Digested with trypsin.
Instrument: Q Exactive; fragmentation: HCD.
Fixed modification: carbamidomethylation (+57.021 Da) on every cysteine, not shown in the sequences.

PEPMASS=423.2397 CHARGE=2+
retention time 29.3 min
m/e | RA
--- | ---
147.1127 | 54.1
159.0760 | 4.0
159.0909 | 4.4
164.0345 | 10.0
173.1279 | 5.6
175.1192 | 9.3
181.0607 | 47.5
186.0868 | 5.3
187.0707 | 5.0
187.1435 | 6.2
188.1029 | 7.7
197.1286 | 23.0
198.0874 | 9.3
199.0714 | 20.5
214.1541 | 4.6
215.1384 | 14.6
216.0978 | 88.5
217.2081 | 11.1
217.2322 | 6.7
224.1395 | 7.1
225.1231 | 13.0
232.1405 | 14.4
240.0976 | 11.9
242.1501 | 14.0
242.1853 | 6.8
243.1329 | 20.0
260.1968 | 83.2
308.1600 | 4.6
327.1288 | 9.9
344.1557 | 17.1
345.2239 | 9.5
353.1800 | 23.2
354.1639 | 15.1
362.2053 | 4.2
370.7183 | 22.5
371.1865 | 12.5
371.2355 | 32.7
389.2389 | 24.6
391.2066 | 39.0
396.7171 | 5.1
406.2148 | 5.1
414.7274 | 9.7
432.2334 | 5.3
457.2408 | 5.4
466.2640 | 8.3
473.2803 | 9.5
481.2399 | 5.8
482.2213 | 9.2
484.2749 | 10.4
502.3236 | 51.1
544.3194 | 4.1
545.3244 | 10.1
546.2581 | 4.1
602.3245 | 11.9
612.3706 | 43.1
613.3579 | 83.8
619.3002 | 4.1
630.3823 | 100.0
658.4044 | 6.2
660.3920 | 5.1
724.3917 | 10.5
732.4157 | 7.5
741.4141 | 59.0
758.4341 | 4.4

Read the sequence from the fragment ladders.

The precursor has m/z 423.2397 and charge 2+, which gives a neutral mass of 844.465 Da.

The y ions, taken from the C-terminus, build up from water plus a proton (19.018):
y1 147.1127: +128.0949 = K
y2 260.1968: +113.0841 = L/I
y3 389.2389: +129.0421 = E
y4 502.3236: +113.0847 = L/I
y5 630.3823: +128.0587 = Q
y6 758.4341: +128.0518 = Q
Subtract the last y ion from the whole peptide (MH+): 87.04 = S

For the b series, read from the N-terminus and start from a proton (1.007):
b2 216.0978: +215.0905 = maybe N + T, or Q + S; order not shown
b3 344.1557: +128.0579 = Q
b4 457.2408: +113.0851 = L/I
Subtract the last b ion from the whole peptide (MH+, less water): 370.22 = a gap of unknown composition

Answer: the peptide is SQQLELK, with calculated mass 844.465 Da. The steps do not tell L from I, so the letters chosen there are not shown by the ladders.

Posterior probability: 99%
Labelled peaks:
| m/z | ion |
|---|---|
| 147.1127 | y1 |
| 260.1968 | y2 |
| 389.2389 | y3 |
| 502.3236 | y4 |
| 630.3823 | y5 |
| 758.4341 | y6 |
| 216.0978 | b2 |
| 344.1557 | b3 |
| 457.2408 | b4 |
| 242.1853 | y2-H2O |
| 612.3706 | y5-H2O |
| 613.3579 | y5-NH3 |
| 741.4141 | y6-NH3 |
| 370.7183 | y6-H2O++ |
| 198.0874 | b2-H2O |
| 199.0714 | b2-NH3 |
| 327.1288 | b3-NH3 |
| 188.1029 | a2 |
| 414.7274 | precursor-NH3++ |
| 214.1541 | internal QL-CO |
| 215.1384 | internal LE-CO |
| 225.1231 | internal LE-H2O |
| 242.1501 | internal QL |
| 243.1329 | internal LE |
| 484.2749 | internal QLEL |